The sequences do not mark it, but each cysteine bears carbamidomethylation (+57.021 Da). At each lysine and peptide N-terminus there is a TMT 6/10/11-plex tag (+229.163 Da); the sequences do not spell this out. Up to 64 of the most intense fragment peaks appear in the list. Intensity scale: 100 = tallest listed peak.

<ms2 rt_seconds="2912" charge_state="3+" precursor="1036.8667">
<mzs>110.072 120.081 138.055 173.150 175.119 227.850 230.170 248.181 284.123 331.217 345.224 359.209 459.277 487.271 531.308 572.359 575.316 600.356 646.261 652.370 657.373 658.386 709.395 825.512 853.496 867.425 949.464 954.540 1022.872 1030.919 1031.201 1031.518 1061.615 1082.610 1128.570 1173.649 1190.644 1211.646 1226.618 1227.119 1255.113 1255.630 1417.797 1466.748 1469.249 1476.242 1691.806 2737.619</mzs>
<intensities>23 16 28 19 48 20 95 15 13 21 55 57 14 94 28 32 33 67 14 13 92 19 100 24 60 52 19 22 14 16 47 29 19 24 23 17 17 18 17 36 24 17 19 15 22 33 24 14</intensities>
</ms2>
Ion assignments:
- 120.081: F immonium
- 175.119: y1
- 230.170: tag ion
- 331.217: a1
- 345.224: y3
- 359.209: b1
- 459.277: a2
- 487.271: b2
- 531.308: y7^2
- 572.359: a3
- 575.316: y5
- 600.356: b3
- 652.370: y9^2
- 657.373: b4
- 709.395: y10^2
- 853.496: b6
- 867.425: y12-NH3^2
- 949.464: y13^2
- 954.540: b7
- 1031.201: prec-NH3^3
- 1061.615: y7
- 1082.610: b8
- 1128.570: y16^2
- 1173.649: y8-NH3
- 1190.644: y8
- 1211.646: b9
- 1226.618: y18^2
- 1227.119: y18^2 13C
- 1255.113: y19^2
- 1417.797: y10
- 1691.806: b12
Putative peptide: EQLGPVTQEFW[+31.9898]DNLEKETEGLR (good)
Formula: C131[13C]8H216N32[15N]2O46; Precursor mass error: -1.1 ppm; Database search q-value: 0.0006; Protein match: Apolipoprotein A-I (APOA1, P02647); Protein positions: 86-107; Residues whose order the peaks leave open: P5-V6, F10-D12, K16-E17, T18-E19, G20-L21

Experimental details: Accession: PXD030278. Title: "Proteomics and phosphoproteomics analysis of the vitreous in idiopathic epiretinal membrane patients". Sample organism: Homo sapiens. The study characterizes the vitreous proteome and phosphoproteome of patients with idiopathic epiretinal membrane, compared with patients with idiopathic macular hole as controls, to find fibrosis-related biomarkers and therapeutic targets. Samples were TMT-labelled and pooled, with parallel reaction monitoring used for verification. Sample details: material: vitreous humor. Protein digestion was performed with trypsin. The fragmentation method was HCD, and the measurements were made on Orbitrap Exploris 480.